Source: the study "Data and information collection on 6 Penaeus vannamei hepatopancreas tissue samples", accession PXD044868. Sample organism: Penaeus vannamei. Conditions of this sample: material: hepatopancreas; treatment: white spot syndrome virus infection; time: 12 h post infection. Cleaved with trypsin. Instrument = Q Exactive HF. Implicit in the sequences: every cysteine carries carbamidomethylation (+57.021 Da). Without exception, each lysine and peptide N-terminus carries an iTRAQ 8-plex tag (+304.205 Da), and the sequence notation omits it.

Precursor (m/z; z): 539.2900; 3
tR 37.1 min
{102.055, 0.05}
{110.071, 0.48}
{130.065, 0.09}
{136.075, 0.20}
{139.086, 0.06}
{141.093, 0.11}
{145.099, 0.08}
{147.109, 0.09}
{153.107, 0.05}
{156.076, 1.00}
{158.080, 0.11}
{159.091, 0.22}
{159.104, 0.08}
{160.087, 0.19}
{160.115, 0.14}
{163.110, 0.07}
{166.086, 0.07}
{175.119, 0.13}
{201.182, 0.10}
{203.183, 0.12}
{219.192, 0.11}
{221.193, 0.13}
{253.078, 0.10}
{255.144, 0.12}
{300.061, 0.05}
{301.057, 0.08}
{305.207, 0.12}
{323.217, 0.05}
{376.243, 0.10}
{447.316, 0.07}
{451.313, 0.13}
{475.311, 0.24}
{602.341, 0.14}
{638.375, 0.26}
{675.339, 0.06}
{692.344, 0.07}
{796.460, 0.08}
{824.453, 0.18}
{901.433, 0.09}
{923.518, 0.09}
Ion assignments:
| m/z | ion |
|---|---|
| 175.119 | y1 +R |
| 160.087 | y3 2+ +GS |
| 675.339 | y6 +DLQ |
| 901.433 | y8 +PE |
| 602.341 | b3 +PAE |
| 923.518 | b6-H2O |
| 102.055 | imm(E) |
Candidate peptides: {"PAELPEDLQGSR": "65%", "another sequence or form": "35%"}
Observed mass: 1614.848 Da